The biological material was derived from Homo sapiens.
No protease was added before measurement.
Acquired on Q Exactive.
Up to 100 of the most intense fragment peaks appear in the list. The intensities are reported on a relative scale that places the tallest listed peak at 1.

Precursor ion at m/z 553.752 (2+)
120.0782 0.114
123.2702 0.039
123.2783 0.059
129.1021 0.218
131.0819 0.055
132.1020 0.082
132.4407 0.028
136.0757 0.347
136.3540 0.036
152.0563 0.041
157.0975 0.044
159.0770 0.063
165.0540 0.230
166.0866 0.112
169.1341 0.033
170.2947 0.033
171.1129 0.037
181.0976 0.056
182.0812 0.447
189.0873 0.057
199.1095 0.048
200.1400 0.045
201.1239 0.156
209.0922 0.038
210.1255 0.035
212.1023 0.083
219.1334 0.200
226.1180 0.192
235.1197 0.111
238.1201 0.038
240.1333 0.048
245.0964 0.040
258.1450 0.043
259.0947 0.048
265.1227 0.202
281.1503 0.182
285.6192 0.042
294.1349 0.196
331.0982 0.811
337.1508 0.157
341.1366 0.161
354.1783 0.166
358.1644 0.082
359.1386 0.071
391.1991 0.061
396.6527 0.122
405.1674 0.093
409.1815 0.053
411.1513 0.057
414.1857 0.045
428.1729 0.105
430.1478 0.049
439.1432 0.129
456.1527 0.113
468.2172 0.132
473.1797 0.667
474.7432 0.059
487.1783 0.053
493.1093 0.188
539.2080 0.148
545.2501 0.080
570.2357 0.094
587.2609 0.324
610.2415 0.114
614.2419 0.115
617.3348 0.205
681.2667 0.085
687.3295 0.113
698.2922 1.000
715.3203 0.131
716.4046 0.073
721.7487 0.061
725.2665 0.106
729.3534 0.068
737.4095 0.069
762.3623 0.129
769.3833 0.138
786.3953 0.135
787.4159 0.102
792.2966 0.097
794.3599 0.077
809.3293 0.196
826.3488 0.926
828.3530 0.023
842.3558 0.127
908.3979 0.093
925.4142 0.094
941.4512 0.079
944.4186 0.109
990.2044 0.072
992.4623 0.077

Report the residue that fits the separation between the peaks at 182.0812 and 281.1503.
The peaks are 99.0691 apart, matching valine (V) with residue mass 99.0684.

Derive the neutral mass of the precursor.
It is 1105.489 Da, since (m/z − 1.00728) × 2 gives that value.

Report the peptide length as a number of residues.
It contains 9 residues.

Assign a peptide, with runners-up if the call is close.
NPM[Oxidation]NPQQVY
Chance of being right: 99%

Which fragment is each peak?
{"136.0757": "Y immonium", "182.0812": "y_1", "212.1023": "b_2", "281.1503": "y_2", "354.1783": "int(PQQ)", "359.1386": "b_3", "391.1991": "y_3-H2O", "409.1815": "b_4-CH4SO", "456.1527": "b_4-NH3", "468.2172": "int(NPQQ)", "473.1797": "b_4", "570.2357": "b_5", "681.2667": "b_6-NH3", "698.2922": "b_6", "809.3293": "b_7-NH3", "826.3488": "b_7", "908.3979": "b_8-NH3", "925.4142": "b_8", "992.4623": "y_8"}